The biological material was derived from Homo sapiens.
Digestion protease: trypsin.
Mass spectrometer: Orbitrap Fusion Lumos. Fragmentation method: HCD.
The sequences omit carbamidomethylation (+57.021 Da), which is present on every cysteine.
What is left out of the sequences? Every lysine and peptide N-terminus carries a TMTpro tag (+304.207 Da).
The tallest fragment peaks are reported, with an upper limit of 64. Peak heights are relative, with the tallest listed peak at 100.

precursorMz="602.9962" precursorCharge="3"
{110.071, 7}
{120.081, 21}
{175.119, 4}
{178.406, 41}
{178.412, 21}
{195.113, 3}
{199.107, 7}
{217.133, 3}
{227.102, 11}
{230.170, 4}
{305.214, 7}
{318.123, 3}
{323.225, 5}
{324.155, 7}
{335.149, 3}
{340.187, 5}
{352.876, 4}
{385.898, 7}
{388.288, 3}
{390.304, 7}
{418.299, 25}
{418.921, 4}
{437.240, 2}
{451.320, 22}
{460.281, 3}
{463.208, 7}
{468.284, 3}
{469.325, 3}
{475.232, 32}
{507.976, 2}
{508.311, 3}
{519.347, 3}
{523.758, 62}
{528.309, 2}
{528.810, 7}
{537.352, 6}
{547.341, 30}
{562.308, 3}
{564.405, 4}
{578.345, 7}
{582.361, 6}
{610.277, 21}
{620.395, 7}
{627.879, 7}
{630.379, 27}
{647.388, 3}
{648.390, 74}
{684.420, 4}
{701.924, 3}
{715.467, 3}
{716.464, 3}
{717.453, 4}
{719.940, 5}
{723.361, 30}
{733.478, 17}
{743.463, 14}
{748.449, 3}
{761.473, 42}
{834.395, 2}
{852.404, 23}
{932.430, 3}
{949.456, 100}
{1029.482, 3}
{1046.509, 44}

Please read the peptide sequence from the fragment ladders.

The precursor, m/z 602.9962 with charge state 3+, has neutral mass 1805.967 Da.

The y ladder begins at 19.018 (water plus a proton) and is read from the C-terminus:
y1 175.119: +156.101 = R
y2 335.149: +160.030 = C(+57.02)
y3 463.208: +128.059 = Q
y4 610.277: +147.069 = F
y5 723.361: +113.084 = L/I
y6 852.404: +129.043 = E
y7 949.456: +97.052 = P
y8 1046.509: +97.053 = P
Going from the last y ion to the whole peptide (MH+): 760.47 = a gap, not read here

Series: b; read from: N-terminus; start: a proton (1.007):
b1 418.299: +417.292 = L/I with the terminal +304.21
b2 547.341: +129.042 = E
b3 648.390: +101.049 = T
b4 761.473: +113.083 = L/I

The peptide in the match is IETLPPELFQCR, at 1805.967 Da by calculation. Note that the steps do not separate L from I.

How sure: confident, 99%
Assigned peaks:
y1: 175.12
y2: 335.15
y3: 463.21
y4: 610.28
y5: 723.36
y6: 852.40
y7: 949.46
y7++: 475.23
y8: 1046.51
y8++: 523.76
b1: 418.30
b2: 547.34
b3: 648.39
b4: 761.47
y2-NH3: 318.12
y6-H2O: 834.40
y7-NH3: 932.43
y8-NH3: 1029.48
b3-H2O: 630.38
b4-H2O: 743.46
a1: 390.30
a2: 519.35
a3: 620.40
a4: 733.48
PP internal: 195.11
PE-CO internal: 199.11
PE internal: 227.10
PPE internal: 324.16
PEL internal: 340.19
LPPE internal: 437.24
Imm-F: 120.08
cleaved tag: 305.21